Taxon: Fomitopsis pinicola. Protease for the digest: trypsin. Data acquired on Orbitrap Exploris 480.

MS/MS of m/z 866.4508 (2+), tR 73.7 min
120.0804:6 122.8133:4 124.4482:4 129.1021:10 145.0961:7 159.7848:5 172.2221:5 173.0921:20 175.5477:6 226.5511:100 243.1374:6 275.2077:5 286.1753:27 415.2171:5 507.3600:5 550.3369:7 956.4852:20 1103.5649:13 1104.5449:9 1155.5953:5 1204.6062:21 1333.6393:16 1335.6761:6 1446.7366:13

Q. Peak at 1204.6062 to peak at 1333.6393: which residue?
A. The separation is 129.0331, consistent with glutamate (E) at residue mass 129.0426.

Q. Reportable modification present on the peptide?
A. No modification to report.

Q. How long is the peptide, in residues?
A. The peptide has 15 residues.

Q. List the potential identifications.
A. TAILETFGSFDQFKK [99%]

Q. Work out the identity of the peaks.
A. y(2) at 275.2077; y(4) at 550.3369; y(8) at 956.4852; y(9) at 1103.5649; y(10) at 1204.6062; y(11) at 1333.6393; y(12) at 1446.7366; b(2) at 173.0921; b(3) at 286.1753; y(1)-H2O at 129.1021; a(2) at 145.0961; immonium F at 120.0804

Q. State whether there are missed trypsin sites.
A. Yes, 1; the enzyme did not cut after K14.

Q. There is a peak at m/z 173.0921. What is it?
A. The m/z 173.0921 peak is b(2), meaning the first 2 residues (TA), charge 1+.

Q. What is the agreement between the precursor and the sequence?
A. theoretical_mz=866.4512; error=-0.5 ppm.

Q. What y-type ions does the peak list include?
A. y2, y4, y8, y9, y10, y11 and y12.